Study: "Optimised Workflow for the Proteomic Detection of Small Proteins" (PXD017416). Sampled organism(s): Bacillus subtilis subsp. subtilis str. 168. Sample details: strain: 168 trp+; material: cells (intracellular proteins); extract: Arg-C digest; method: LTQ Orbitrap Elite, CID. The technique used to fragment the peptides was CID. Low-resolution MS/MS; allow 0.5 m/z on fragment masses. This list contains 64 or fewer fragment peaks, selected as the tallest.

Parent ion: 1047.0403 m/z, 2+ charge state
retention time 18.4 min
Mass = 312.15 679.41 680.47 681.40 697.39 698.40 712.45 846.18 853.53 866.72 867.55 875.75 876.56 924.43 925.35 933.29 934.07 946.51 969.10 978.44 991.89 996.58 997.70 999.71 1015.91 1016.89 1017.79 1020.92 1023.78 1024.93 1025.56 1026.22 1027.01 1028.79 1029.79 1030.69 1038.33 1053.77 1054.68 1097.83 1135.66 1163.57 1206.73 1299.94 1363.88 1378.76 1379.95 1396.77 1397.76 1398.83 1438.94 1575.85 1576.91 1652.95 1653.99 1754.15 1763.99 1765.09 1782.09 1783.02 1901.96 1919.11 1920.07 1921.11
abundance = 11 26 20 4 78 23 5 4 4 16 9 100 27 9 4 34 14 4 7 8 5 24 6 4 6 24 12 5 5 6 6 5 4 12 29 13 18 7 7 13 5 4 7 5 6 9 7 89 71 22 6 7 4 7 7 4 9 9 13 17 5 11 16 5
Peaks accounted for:
- 312.15: y2 +HR
- 697.39: y5 +QKE
- 996.58: y8 +PSD
- 712.45: y12++
- 875.75: y15++ +NVL
- 933.29: y16++ +D
- 1097.83: b10
- 1396.77: b13 +PSD
- 1652.95: b15 +QK
- 1782.09: b16 +E
- 1919.11: b17 +H
- 679.41: y5-H2O
- 978.44: y8-H2O
- 1135.66: y9-NH3
- 1206.73: y10-NH3
- 866.72: y15-H2O++
- 853.53: b8-NH3
- 1378.76: b13-H2O
- 1763.99: b16-H2O
- 1901.96: b17-NH3
- 924.43: b9-NH3 or y16-H2O++
- 1038.33: p-H2O++
- 698.40: y5 isotope
- 1379.95: b13-H2O isotope
- 1397.76: b13 isotope
- 1653.99: b15 isotope
- 1765.09: b16-H2O isotope
- 1783.02: b16 isotope
- 1920.07: b17 isotope
Peptide: VEDNVLTVARPSDQKEHR
Posterior probability: 0.99
Not ruled out: nothing close
Molecular formula: C87H145N29O31
Calculated mass: 2092.0661 Da
Share of listed intensity explained: 68%
Backbone bonds with an ion: 8 of 17
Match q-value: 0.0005
Neutral mass: 2092.066 Da
Residues the ladder does not order: V1-E2, N4-L6, T7-R10, P11-D13, Q14-K15